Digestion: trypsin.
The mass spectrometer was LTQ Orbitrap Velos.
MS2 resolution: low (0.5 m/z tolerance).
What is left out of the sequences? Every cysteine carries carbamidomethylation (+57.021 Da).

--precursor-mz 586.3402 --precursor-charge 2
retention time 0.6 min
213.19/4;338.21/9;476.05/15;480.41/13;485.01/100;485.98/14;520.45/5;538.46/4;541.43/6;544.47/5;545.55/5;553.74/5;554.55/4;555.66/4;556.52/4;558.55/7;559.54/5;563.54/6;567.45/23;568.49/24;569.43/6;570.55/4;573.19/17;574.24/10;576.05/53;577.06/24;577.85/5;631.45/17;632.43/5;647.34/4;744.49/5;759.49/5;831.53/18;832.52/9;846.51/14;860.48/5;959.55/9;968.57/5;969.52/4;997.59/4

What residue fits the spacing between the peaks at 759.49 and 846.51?
With a residue mass of 87.03, serine (S) matches the gap of 87.02.

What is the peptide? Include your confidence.
1. VLLSQSQQIR (prob. 99%)

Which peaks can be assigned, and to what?
y5 (631.45) | y7 (846.51) | y8++ (480.41) | y8 (959.55) | b5 (541.43) | y4 (544.47) | y5 M+1 (632.43) | y6 (759.49) | b2 (213.19) | b9 (997.59)

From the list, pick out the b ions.
b2, b5 and b9.

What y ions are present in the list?
y4, y5, y6, y7 and y8.